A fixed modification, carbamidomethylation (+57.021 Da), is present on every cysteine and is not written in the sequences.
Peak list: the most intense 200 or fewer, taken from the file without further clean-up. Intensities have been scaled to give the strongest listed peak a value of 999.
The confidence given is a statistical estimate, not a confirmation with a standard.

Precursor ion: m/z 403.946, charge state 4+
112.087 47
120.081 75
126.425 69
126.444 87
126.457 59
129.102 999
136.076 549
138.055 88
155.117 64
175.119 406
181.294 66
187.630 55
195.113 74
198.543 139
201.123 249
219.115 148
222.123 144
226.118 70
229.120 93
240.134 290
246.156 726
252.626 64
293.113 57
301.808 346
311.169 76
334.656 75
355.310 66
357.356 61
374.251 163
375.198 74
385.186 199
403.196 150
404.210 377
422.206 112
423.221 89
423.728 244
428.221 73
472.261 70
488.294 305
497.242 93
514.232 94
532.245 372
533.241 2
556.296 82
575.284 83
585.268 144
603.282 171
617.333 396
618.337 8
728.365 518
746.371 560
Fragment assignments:
m/z 112.087: immonium R-NH3
m/z 136.076: immonium Y
m/z 175.119: y1
m/z 187.630: y3^2
m/z 240.134: b2-H2O
m/z 246.156: y2
m/z 293.113: internal-YE
m/z 374.251: y3
m/z 423.221: y7^2
m/z 488.294: y4
m/z 532.245: b4-H2O
m/z 603.282: b5-H2O
m/z 617.333: y5
m/z 618.337: y5 M+1
m/z 728.365: y6-H2O
m/z 746.371: y6
Candidate sequences:
  EKYEAM[Oxidation]VEENKAR	0.99
Mods: oxidation on M6
Chemical formula: C67H109N19O25S
Theoretical neutral mass: 1611.7563 Da
Intensity explained: 49%
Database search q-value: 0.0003

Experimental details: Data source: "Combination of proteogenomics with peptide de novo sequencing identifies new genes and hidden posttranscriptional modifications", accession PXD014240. The sample material stems from Sordaria macrospora. Sample conditions: strain: R19027 (wild type); genotype: wild type; genome: PRJNA391581; material: mycelium; time: 7 days; medium: BMM liquid medium; method: trypsin digestion, pH 8. Protease for the digest: trypsin.